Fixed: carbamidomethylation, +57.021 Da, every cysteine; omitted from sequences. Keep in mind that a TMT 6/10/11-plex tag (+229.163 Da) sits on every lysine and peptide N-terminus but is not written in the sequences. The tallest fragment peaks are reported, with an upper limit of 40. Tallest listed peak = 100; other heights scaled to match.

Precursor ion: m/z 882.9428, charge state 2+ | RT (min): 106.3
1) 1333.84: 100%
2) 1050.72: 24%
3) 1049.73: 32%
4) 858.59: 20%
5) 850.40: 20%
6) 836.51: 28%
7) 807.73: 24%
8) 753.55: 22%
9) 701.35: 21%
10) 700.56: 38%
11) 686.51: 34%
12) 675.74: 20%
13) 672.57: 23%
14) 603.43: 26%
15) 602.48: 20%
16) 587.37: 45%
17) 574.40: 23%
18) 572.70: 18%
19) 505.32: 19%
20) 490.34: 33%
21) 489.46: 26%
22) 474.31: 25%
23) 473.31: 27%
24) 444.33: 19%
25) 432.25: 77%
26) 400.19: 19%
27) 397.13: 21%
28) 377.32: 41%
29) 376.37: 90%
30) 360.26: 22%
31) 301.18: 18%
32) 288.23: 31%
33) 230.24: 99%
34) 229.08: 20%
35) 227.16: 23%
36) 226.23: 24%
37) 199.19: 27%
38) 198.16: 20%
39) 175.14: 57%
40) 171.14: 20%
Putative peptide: SDPFCLLELGNDR
Estimated confidence: probable
Theoretical neutral mass: 1763.8715 Da; Cleavages seen: 4 of 12; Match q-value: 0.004; Measured neutral mass: 1763.871 Da; Order not fixed by the main ion series: S1-D2, P3-C5, L6-E8, L9-D12
Explained peaks:
  175.14 y1
  432.25 b2
  444.33 y4-NH3
  574.40 y5
  836.51 b5
  1333.84 y11

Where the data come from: The sample derives from Homo sapiens. The protease here was trypsin. Which instrument and fragmentation? Orbitrap Fusion and HCD. Low-resolution MS/MS; allow 0.5 m/z on fragment masses.